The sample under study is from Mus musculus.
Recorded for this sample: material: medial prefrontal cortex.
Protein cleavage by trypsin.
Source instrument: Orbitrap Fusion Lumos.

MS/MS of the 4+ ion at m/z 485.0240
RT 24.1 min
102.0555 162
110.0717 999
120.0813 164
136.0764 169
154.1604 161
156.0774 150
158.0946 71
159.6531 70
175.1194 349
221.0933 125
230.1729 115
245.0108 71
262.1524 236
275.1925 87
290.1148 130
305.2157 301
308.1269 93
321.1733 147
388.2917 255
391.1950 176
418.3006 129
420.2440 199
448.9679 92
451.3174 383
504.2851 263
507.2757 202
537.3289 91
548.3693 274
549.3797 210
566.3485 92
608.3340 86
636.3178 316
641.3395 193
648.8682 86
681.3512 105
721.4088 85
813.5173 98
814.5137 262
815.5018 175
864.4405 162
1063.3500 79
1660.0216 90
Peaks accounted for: immonium E (102.0555), immonium H (110.0717), y1-NH3 (158.0946), y1 (175.1194), y2 (262.1524), intact tag (305.2157), y5 2+ (321.1733), y3 (391.1950), b1 (420.2440), y4 (504.2851), b2 (507.2757), y6 2+ (537.3289), b3 (636.3178), y5 (641.3395), b6 2+ (648.8682), b5 (864.4405)
Leading candidate: [TMTpro]-DSELDK[TMTpro]HLESR 0.99
Elemental formula: C70[13C]14H139N19[15N]4O28 | Precursor mass error: +8.1 ppm | Backbone bonds with an ion: 9 of 10 | Order not fixed by the main ion series: L4-D5